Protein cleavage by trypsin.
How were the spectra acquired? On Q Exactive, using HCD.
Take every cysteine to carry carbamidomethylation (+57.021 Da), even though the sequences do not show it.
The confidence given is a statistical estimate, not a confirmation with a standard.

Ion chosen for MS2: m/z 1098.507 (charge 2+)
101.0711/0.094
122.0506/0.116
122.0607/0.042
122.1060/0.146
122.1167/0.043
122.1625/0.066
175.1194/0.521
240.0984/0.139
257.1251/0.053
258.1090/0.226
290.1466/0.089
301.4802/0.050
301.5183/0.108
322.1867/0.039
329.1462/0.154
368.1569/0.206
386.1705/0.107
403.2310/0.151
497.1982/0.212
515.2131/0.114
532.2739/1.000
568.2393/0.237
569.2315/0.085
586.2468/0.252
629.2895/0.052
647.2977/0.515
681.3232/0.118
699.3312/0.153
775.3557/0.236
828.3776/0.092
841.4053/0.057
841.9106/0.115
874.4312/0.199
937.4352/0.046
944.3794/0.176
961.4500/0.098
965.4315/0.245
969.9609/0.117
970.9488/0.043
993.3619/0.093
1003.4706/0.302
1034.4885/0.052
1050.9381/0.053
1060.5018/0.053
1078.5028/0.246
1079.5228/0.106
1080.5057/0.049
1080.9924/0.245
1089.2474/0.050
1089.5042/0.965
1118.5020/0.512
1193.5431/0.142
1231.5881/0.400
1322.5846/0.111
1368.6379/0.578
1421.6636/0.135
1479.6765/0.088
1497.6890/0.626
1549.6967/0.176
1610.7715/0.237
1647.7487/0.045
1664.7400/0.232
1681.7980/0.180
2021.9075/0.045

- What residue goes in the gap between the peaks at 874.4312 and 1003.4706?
  For a gap of 129.0394, the match is glutamate (E), with residue mass 129.0426.

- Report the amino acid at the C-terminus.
  R = arginine.

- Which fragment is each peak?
  175.1194	y1 +R
290.1466	y2 +D
403.2310	y3 +I
532.2739	y4 +E
647.2977	y5 +N[Deamidated]
775.3557	y6 +Q
874.4312	y7 +V
1003.4706	y8 +E
1118.5020	y9 +D
1231.5881	y10 +I
1368.6379	y11 +H
1497.6890	y12 +E
1610.7715	y13 +I
1681.7980	y14 +A
841.4053	y14^2
969.9609	y16^2 +QE
258.1090	b2 +EQ
386.1705	b3 +Q
515.2131	b4 +E
586.2468	b5 +A
699.3312	b6 +I
828.3776	b7 +E
965.4315	b8 +H
1078.5028	b9 +I
1193.5431	b10 +D
1322.5846	b11 +E
1421.6636	b12 +V
1549.6967	b13 +Q
1664.7400	b14 +N[Deamidated]
2021.9075	b17 +EID
629.2895	y5-18
1479.6765	y12-18
961.4500	y16-17^2
240.0984	b2-18
368.1569	b3-18
497.1982	b4-18
568.2393	b5-18
569.2315	b5-17
681.3232	b6-18
1060.5018	b9-18
937.4352	a8
1089.5042	precursor-18^2
257.1251	internal QQ
329.1462	internal QEA
101.0711	immonium Q
841.9106	y14^2 iso1

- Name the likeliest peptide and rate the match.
  EQQEAIEHIDEVQN[Deamidated]EIDR
Certainty: 99%
Other candidates: none in contention

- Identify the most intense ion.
  The signal at m/z 532.2739 is annotated y4: the last 4 residues (EIDR), charge 1+.

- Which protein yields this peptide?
  Protein SET (SET, Q01105, Homo sapiens), residues 40 to 57 (shared; other genes: 17).